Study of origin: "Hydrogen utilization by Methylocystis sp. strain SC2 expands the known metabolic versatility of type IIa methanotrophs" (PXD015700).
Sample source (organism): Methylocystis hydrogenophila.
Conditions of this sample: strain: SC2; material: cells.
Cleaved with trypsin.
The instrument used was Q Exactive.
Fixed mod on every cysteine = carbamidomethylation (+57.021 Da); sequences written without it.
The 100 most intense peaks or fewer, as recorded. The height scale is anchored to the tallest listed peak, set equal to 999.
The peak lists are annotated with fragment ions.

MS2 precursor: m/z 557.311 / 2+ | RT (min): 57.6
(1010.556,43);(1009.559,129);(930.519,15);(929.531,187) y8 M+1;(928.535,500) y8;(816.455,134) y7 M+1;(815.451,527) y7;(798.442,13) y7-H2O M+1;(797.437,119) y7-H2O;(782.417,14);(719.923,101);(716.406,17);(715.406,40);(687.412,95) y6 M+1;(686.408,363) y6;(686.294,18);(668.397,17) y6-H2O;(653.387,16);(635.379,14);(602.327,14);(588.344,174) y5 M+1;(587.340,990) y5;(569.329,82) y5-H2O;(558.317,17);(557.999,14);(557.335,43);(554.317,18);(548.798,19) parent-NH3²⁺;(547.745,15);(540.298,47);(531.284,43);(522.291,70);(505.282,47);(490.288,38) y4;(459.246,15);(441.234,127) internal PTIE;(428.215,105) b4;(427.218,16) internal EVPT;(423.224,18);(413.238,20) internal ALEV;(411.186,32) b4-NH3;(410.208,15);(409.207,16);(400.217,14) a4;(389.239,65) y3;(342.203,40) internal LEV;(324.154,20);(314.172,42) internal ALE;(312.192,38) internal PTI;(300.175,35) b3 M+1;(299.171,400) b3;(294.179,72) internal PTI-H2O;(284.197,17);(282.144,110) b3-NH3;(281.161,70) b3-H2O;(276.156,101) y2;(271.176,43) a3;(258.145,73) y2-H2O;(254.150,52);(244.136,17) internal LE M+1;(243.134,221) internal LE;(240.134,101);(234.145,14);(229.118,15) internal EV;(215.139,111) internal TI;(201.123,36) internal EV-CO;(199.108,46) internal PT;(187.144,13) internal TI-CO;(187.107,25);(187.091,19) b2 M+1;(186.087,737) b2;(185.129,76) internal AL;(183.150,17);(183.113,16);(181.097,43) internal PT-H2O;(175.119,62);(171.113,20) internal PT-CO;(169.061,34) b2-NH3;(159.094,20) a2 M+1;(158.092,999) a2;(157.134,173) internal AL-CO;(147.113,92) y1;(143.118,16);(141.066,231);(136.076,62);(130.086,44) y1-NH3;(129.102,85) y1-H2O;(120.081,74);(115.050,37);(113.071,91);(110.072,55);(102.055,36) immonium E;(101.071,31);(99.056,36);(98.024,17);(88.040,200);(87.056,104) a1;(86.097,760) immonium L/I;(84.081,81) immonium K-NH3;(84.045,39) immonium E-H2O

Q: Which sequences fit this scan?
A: NALEVPTIEK
P(correct): 99%

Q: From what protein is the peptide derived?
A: Large ribosomal subunit protein uL5 (rplE, A0ABX6EKJ4, Methylocystis rosea), residues 85 to 94.

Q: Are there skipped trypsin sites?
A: Missed sites: 0.

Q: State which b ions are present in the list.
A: b2, b3 and b4.